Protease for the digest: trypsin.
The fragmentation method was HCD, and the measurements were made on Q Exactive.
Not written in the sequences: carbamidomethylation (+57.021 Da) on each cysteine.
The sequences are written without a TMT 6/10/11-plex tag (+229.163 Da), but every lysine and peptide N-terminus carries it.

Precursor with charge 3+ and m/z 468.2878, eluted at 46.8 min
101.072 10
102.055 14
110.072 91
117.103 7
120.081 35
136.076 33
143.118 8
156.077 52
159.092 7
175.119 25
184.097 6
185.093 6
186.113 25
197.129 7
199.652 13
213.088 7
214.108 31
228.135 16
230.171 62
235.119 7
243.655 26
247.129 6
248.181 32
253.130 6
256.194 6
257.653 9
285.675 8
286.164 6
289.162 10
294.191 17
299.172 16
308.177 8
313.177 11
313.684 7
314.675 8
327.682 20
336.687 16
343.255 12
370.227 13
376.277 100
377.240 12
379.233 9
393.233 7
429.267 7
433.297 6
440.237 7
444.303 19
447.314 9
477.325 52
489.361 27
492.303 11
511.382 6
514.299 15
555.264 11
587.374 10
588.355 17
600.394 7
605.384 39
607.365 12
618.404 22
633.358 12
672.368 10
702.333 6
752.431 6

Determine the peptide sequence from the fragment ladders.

Precursor m/z = 468.2878, charge = 3+, neutral mass = 1401.842 Da.

y fragments, read from the C-terminus, starting with one water and one proton (19.018):
y1 376.277: +357.259 = K(+229.16)
y2 489.361: +113.084 = L/I
y3 618.404: +129.043 = E
Spacing between the final y ion and MH+: 784.44 = an unresolved gap

b series, N-terminal end first, starting from the mass of a proton (1.007):
b1 377.240: +376.233 = F with the terminal +229.16
b2 514.299: +137.059 = H
b4 672.368: +158.069 = a gap that may be A + S, or G + T (this step gives no order)

The complement of y 618.404 lies 113.08 from b 672.368: L/I

Reading, N- to C-terminus: FH{158.069}LELK (unresolved stretches are given as masses). Leu and Ile weigh the same, so both are written L.

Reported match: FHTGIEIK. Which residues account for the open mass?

TG weighs 158.069, for the gap of 158.069.
Total: 1401.839 Da calculated, 1401.842 Da from the precursor.

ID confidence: firm, 99%
Fragment assignments: 102.055 imm(E), 110.072 imm(H), 120.081 imm(F), 230.171 whole tag, 257.653 b2(2+), 299.172 b3-18(2+), 308.177 b3(2+), 327.682 b4-18(2+), 336.687 b4(2+), 376.277 y1, 377.240 b1, 393.233 b5(2+), 489.361 y2, 514.299 b2, 600.394 y3-18, 618.404 y3, 672.368 b4